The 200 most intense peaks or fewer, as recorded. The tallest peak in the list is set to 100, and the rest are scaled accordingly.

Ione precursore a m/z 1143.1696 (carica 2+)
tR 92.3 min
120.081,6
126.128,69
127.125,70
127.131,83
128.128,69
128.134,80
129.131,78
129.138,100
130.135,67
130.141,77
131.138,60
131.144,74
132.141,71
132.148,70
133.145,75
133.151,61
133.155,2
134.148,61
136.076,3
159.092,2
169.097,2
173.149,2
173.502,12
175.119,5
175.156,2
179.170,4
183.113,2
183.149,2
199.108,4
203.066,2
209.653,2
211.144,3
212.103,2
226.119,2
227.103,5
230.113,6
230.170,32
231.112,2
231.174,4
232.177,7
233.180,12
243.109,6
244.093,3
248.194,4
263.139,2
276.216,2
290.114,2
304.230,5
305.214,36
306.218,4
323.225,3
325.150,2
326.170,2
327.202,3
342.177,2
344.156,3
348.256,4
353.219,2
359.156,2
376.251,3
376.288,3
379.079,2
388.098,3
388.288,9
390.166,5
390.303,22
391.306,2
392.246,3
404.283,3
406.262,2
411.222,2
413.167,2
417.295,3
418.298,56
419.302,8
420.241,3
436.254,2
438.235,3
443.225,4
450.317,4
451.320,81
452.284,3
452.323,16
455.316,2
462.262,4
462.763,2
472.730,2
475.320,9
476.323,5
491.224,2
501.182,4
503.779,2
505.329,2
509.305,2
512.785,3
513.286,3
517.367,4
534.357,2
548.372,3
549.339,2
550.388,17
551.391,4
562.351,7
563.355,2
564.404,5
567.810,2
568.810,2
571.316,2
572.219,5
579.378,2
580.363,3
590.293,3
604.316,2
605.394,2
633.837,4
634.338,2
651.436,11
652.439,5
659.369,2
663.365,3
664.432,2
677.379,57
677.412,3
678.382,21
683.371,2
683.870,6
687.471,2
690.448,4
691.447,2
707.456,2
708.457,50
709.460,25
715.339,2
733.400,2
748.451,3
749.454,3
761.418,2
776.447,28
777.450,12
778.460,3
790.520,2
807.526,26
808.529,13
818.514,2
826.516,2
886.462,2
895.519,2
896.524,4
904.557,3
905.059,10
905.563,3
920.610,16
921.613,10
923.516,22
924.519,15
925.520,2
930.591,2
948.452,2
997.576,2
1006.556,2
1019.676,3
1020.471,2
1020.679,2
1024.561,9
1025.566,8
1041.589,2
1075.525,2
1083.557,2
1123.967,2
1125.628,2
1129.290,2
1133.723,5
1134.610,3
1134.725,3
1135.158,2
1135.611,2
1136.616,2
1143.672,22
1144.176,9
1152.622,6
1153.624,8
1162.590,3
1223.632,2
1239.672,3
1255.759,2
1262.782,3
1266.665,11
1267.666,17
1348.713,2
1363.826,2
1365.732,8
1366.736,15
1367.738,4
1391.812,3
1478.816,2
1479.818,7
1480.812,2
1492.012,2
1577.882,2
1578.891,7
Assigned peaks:
451.320 → y1
550.388 → y2
651.436 → y3
708.457 → y4
807.526 → y5
920.610 → y6
1019.676 → y7
1133.723 → y8
418.298 → b1
475.320 → b2
562.351 → b3
677.379 → b4
776.447 → b5
923.516 → b6
1024.561 → b7
1152.622 → b8
1266.665 → b9
1365.732 → b10
1478.816 → b11
1577.882 → b12
690.448 → y4-H2O
659.369 → b4-H2O
1006.556 → b7-H2O
1134.610 → b8-H2O
1348.713 → b10-NH3
390.303 → a1
534.357 → a3
748.451 → a5
895.519 → a6
203.066 → int. SD
212.103 → int. TQ-H2O
230.113 → int. TQ
243.109 → int. QN
327.202 → int. NVI
342.177 → int. QNV
344.156 → int. TQN
359.156 → int. GSDV
443.225 → int. TQNV
491.224 → int. FTQN
120.081 → immonium F
305.214 → whole tag
126.128 → reporter
127.125 → reporter
127.131 → reporter
128.128 → reporter
128.134 → reporter
129.131 → reporter
129.138 → reporter
130.135 → reporter
130.141 → reporter
131.138 → reporter
131.144 → reporter
132.141 → reporter
132.148 → reporter
133.145 → reporter
133.151 → reporter
133.155 → reporter
134.148 → reporter
306.218 → whole tag isotope
391.306 → a1 isotope
419.302 → b1 isotope
452.323 → y1 isotope
476.323 → b2 isotope
551.391 → y2 isotope
563.355 → b3 isotope
652.439 → y3 isotope
678.382 → b4 isotope
691.447 → y4-H2O isotope
709.460 → y4 isotope
749.454 → a5 isotope
777.450 → b5 isotope
778.460 → b5 2nd isotope
808.529 → y5 isotope
921.613 → y6 isotope
924.519 → b6 isotope
925.520 → b6 2nd isotope
1020.679 → y7 isotope
1025.566 → b7 isotope
1134.725 → y8 isotope
1135.611 → b8-H2O isotope
1136.616 → b8-H2O 2nd isotope
1153.624 → b8 isotope
1267.666 → b9 isotope
Possible peptides: {"(tmtpro)-LGSDVFTQNVIVGTVK(tmtpro)": "almost certain"}
PTMs: a TMTpro tag on the N-terminus and a TMTpro tag on K16; Chemical formula: C91[13C]14H175N21[15N]4O30; Monoisotopic mass: 2284.3288 Da; Precursor mass error: -1.8 ppm; Intensity explained: 82%; Bond coverage: 15 of 15; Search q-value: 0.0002; Order taken from the database: none

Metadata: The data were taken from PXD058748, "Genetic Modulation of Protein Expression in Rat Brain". The analysed material came from Rattus norvegicus. The sample: material: whole brain. Enzyme: trypsin. Instrument: Orbitrap Fusion, HCD.